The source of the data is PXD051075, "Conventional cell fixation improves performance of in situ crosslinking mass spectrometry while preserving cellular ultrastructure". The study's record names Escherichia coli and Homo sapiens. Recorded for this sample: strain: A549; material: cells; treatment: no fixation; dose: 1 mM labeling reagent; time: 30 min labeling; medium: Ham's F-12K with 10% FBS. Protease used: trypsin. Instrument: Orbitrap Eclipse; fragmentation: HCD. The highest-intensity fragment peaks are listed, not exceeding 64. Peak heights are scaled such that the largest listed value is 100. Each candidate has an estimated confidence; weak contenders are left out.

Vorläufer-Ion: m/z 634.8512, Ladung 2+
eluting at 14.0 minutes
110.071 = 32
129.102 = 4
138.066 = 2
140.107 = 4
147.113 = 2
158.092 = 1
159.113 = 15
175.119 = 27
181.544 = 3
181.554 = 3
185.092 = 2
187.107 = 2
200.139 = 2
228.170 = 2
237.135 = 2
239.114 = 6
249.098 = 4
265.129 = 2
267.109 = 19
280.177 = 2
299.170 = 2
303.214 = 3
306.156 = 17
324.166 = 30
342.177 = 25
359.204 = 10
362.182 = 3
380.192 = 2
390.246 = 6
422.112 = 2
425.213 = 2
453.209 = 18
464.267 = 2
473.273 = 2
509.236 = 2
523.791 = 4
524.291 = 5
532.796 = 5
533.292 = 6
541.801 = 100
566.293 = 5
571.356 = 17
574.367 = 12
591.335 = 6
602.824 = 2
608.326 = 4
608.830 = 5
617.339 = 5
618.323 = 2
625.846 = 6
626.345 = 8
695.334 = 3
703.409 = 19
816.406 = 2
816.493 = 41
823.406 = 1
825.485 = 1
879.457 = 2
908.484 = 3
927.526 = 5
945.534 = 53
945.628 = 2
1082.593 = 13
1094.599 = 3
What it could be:
  SVHELEK[Propionyl]SKR	fairly high, 90%
Modified residues: propionylation on K7 | Molecular formula: C54H93N17O18 | Monoisotopic mass: 1267.6884 Da | Error: -0.5 ppm | Intensity explained: 80% | Cleavages seen: 9 of 9 | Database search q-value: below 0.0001 | From protein: Myosin-9 (MYH9, P35579) | Protein positions: 1519-1528 | Species: Homo sapiens | Measured neutral mass: 1267.688 Da
Fragment matches:
110.071 = 32 = immonium H
129.102 = 4 = ?
138.066 = 2 = ?
140.107 = 4 = ?
147.113 = 2 = ?
158.092 = 1 = y1-17
159.113 = 15 = a2
175.119 = 27 = y1
181.544 = 3 = ?
181.554 = 3 = ?
185.092 = 2 = ?
187.107 = 2 = b2
200.139 = 2 = ?
228.170 = 2 = ?
237.135 = 2 = int(VH)
239.114 = 6 = int(HE-28)
249.098 = 4 = int(HE-18)
265.129 = 2 = ?
267.109 = 19 = int(HE)
280.177 = 2 = ?
299.170 = 2 = ?
303.214 = 3 = y2
306.156 = 17 = b3-18
324.166 = 30 = b3
342.177 = 25 = ?
359.204 = 10 = ?
362.182 = 3 = int(HEL-18)
380.192 = 2 = int(HEL)
390.246 = 6 = y3
422.112 = 2 = ?
425.213 = 2 = a4
453.209 = 18 = b4
464.267 = 2 = y7-18^2
473.273 = 2 = y7^2
509.236 = 2 = int(HELE)
523.791 = 4 = ?
524.291 = 5 = ?
532.796 = 5 = y8-18^2
533.292 = 6 = y8-17^2
541.801 = 100 = y8^2
566.293 = 5 = b5
571.356 = 17 = ?
574.367 = 12 = y4
591.335 = 6 = y9^2
602.824 = 2 = ?
608.326 = 4 = ?
608.830 = 5 = ?
617.339 = 5 = ?
618.323 = 2 = ?
625.846 = 6 = prec-18^2
626.345 = 8 = prec-18^2 13C
695.334 = 3 = b6
703.409 = 19 = y5
816.406 = 2 = ?
816.493 = 41 = y6
823.406 = 1 = ?
825.485 = 1 = ?
879.457 = 2 = b7
908.484 = 3 = ?
927.526 = 5 = y7-18
945.534 = 53 = y7
945.628 = 2 = ?
1082.593 = 13 = y8
1094.599 = 3 = ?